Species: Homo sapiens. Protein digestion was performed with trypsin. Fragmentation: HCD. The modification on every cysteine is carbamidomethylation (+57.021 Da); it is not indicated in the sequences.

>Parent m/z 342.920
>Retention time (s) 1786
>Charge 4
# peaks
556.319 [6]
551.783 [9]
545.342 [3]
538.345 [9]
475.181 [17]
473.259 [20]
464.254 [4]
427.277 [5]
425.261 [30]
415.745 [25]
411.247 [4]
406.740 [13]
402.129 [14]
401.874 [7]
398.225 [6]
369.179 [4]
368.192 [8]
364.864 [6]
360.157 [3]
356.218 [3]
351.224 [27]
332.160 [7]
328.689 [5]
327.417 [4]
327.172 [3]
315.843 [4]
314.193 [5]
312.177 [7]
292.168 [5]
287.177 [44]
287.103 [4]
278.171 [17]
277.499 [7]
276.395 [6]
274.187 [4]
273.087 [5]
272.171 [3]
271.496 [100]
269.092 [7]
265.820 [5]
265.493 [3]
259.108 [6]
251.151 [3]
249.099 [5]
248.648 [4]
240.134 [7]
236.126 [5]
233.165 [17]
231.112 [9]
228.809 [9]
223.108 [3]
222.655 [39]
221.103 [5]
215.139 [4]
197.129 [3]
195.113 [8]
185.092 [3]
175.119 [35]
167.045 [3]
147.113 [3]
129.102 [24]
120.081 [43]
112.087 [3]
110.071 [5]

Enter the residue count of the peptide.
It has 10 residues.

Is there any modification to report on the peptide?
Yes. Reportable: oxidation on M1.

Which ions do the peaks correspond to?
175.119 = y1 +R | 222.655 = y3++ +LR | 287.177 = y4++ +E | 351.224 = y5++ +K | 415.745 = y6++ +E | 277.499 = y6+++ | 473.259 = y7++ +D | 315.843 = y7+++ | 364.864 = y8+++ +F | 314.193 = y2-NH3 | 427.277 = y3-NH3 | 556.319 = y4-NH3 | 278.171 = y4-H2O++ | 406.740 = y6-H2O++ | 464.254 = y7-H2O++ | 360.157 = b3-CH4SO | 475.181 = b4-CH4SO | 112.087 = imm. R-NH3 | 120.081 = imm. F

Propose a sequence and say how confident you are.
M(+15.99)EFDEKELRR
Confidence: 99%

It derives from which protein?
Dynamin-1 (DNM1, Q05193), residues 377 to 386.